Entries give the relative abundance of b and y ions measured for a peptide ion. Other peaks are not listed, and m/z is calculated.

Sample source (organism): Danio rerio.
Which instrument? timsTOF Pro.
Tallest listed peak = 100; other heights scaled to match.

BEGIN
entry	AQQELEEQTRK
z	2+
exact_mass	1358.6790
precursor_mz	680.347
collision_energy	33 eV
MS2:
200.103 <23> [b2]
303.214 <31> [y2]
328.162 <55> [b3]
404.262 <34> [y3]
457.204 <100> [b4]
532.320 <90> [y4]
570.288 <54> [b5]
661.363 <38> [y5]
699.331 <18> [b6]
790.405 <36> [y6]
828.373 <18> [b7]
903.489 <60> [y7]
956.432 <7> [b8]
1032.532 <33> [y8]
1160.591 <29> [y9]
END

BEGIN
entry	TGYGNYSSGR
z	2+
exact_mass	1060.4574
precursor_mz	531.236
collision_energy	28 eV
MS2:
232.140 <3> [y2]
319.172 <12> [y3]
322.140 <4> [b3]
379.161 <4> [b4]
406.204 <33> [y4]
493.204 <5> [b5]
569.268 <41> [y5]
656.267 <4> [b6]
683.311 <28> [y6]
740.332 <100> [y7]
743.299 <2> [b7]
903.396 <20> [y8]
960.417 <8> [y9]
END

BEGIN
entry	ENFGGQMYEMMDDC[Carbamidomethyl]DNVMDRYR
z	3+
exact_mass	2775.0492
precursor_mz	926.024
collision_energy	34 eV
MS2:
244.093 <65> [b2]
391.161 <23> [b3]
477.235 <14> [y7++]
505.204 <62> [b5]
633.263 <28> [b6]
764.303 <45> [b7]
860.831 <40> [y13++]
925.352 <42> [y14++]
927.367 <46> [b8]
1006.884 <44> [y15++]
1072.404 <17> [y16++]
1136.433 <65> [y17++]
1164.944 <51> [y18++]
1193.455 <100> [y19++]
1266.989 <65> [y20++]
END

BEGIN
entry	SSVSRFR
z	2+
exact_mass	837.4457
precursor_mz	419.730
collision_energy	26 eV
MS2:
274.140 <21> [b3]
322.187 <15> [y2]
361.172 <36> [b4]
478.288 <21> [y3]
565.320 <100> [y4]
664.341 <20> [b6]
664.389 <30> [y5]
751.421 <9> [y6]
END

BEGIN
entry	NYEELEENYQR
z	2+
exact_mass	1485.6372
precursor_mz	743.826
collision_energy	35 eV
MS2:
278.114 <70> [b2]
303.178 <49> [y2]
407.156 <64> [b3]
466.241 <27> [y3]
536.199 <50> [b4]
580.284 <100> [y4]
649.283 <36> [b5]
709.326 <40> [y5]
778.325 <43> [b6]
838.369 <57> [y6]
951.453 <44> [y7]
1080.496 <32> [y8]
1209.538 <26> [y9]
END

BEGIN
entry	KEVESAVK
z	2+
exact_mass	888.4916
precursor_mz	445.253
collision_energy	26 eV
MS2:
246.181 <29> [y2]
317.218 <26> [y3]
357.213 <19> [b3]
404.250 <42> [y4]
486.256 <23> [b4]
533.293 <100> [y5]
573.288 <12> [b5]
632.361 <71> [y6]
644.325 <19> [b6]
743.393 <34> [b7]
761.404 <54> [y7]
END

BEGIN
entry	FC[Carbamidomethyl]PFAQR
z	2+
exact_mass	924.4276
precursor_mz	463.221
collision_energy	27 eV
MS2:
303.178 <6> [y2]
308.106 <6> [b2]
374.215 <7> [y3]
405.159 <2> [b3]
521.283 <17> [y4]
618.336 <100> [y5]
751.323 <1> [b6]
778.366 <4> [y6]
END

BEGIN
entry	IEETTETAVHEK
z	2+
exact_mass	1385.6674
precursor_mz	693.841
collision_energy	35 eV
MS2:
243.134 <15> [b2]
276.155 <86> [y2]
372.177 <73> [b3]
413.214 <100> [y3]
473.224 <66> [b4]
512.283 <66> [y4]
583.320 <39> [y5]
684.367 <22> [y6]
703.314 <44> [b6]
813.410 <32> [y7]
914.458 <39> [y8]
1015.505 <25> [y9]
1144.548 <46> [y10]
END

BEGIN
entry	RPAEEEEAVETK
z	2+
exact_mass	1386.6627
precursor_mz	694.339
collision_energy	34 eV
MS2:
248.160 <96> [y2]
377.203 <93> [y3]
454.241 <36> [b4]
476.271 <39> [y4]
547.309 <71> [y5]
583.283 <79> [b5]
676.351 <56> [y6]
712.326 <86> [b6]
841.369 <31> [b7]
912.406 <100> [b8]
934.436 <14> [y8]
1011.474 <36> [b9]
1134.516 <69> [y10]
1140.517 <33> [b10]
1241.564 <19> [b11]
END

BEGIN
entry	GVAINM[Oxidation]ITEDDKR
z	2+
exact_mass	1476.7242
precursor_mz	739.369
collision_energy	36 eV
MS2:
228.134 <8> [b3]
303.214 <100> [y2]
341.218 <23> [b4]
418.241 <15> [y3]
455.261 <18> [b5]
533.268 <46> [y4]
602.297 <18> [b6]
662.310 <48> [y5]
715.381 <24> [b7]
763.358 <91> [y6]
816.428 <24> [b8]
876.442 <41> [y7]
945.471 <7> [b9]
1023.478 <20> [y8]
1137.521 <43> [y9]
1175.525 <6> [b11]
1321.642 <18> [y11]
END

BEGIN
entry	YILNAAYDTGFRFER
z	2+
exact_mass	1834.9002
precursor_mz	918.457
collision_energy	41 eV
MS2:
277.155 <100> [b2]
390.239 <93> [b3]
451.230 <100> [y3]
504.282 <81> [b4]
575.319 <17> [b5]
607.331 <24> [y4]
646.356 <76> [b6]
809.419 <41> [b7]
811.421 <21> [y6]
912.469 <93> [y7]
924.446 <19> [b8]
1025.494 <79> [b9]
1027.496 <17> [y8]
1190.559 <17> [y9]
1261.596 <71> [y10]
1332.633 <72> [y11]
1385.685 <16> [b12]
1446.676 <17> [y12]
END

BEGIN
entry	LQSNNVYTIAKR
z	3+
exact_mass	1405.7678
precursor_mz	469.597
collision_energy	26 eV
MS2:
242.150 <25> [b2]
294.695 <21> [y5++]
303.214 <19> [y2]
329.182 <17> [b3]
374.251 <27> [y3]
376.227 <18> [y6++]
425.761 <18> [y7++]
443.225 <22> [b4]
482.782 <18> [y8++]
487.335 <63> [y4]
539.804 <17> [y9++]
557.268 <32> [b5]
583.320 <28> [y10++]
588.383 <100> [y5]
647.349 <15> [y11++]
656.336 <27> [b6]
751.446 <86> [y6]
850.515 <16> [y7]
964.557 <16> [y8]
END

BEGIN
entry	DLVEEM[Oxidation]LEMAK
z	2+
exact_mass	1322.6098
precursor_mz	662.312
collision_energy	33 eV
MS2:
218.150 <28> [y2]
229.118 <34> [b2]
328.187 <57> [b3]
349.190 <100> [y3]
478.233 <27> [y4]
586.272 <16> [b5]
591.317 <27> [y5]
738.352 <14> [y6]
846.391 <15> [b7]
867.395 <31> [y7]
996.438 <31> [y8]
1095.506 <21> [y9]
1106.474 <8> [b9]
1177.512 <25> [b10]
END